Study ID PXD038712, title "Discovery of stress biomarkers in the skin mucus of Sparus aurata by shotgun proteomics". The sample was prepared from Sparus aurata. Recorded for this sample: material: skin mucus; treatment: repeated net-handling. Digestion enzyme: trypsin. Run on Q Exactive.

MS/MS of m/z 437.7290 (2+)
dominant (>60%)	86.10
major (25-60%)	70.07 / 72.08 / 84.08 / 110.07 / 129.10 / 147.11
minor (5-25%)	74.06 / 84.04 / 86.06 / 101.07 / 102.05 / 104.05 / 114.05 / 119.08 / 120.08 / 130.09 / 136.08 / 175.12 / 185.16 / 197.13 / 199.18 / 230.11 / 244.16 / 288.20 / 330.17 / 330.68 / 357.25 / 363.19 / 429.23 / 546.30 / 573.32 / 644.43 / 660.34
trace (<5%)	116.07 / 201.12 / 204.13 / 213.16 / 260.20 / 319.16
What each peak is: 147.11 [y1 +K] | 244.16 [y2 +P] | 357.25 [y3 +L] | 573.32 [y5 +TD] | 114.05 [b1 +[+42.0106]-A] | 129.10 [y1-H2O] | 130.09 [y1-NH3] | 86.06 [a1] | 70.07 [imm(P)] | 74.06 [imm(T)] | 84.08 [imm(K-NH3)] | 86.10 [imm(L/I)]
Best hit: [+42.0106]-ASTTDLPK
Match probability: 0.99
Also possible: none
Modifications: acetylation on the N-terminus
Chemical formula: C37H63N9O15
Mass error: -1.0 ppm
Explained intensity: 54%
Organism: Sparus aurata